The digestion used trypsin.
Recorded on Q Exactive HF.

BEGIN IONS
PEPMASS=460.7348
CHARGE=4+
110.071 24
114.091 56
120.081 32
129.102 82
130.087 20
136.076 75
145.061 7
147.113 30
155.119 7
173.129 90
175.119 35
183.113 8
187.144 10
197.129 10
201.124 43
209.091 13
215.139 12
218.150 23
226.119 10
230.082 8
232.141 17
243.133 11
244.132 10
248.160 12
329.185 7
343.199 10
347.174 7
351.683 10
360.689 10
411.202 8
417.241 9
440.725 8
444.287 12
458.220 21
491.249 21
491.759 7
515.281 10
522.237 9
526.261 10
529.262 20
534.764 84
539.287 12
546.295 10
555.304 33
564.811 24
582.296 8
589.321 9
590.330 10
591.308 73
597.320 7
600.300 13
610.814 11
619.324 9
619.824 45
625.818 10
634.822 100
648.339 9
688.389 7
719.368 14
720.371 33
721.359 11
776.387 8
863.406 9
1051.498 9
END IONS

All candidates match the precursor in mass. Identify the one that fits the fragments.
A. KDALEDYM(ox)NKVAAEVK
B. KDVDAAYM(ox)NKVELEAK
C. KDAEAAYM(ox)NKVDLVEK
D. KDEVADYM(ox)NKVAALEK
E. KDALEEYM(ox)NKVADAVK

Result: B, KDVDAAYM(ox)NKVELEAK.

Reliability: very high
Peak labels: y1-H2O 129.102; y1-NH3 130.087; Imm-Y 136.076; y1 147.113; y2-NH3 201.124; y2 218.150; b2-H2O 226.119; b2 244.132; y3-H2O 329.185; b3 343.199; b4 458.220; b5 529.262; y9++ 539.287; b6-H2O 582.296; y5 589.321; b6 600.300; y6 688.389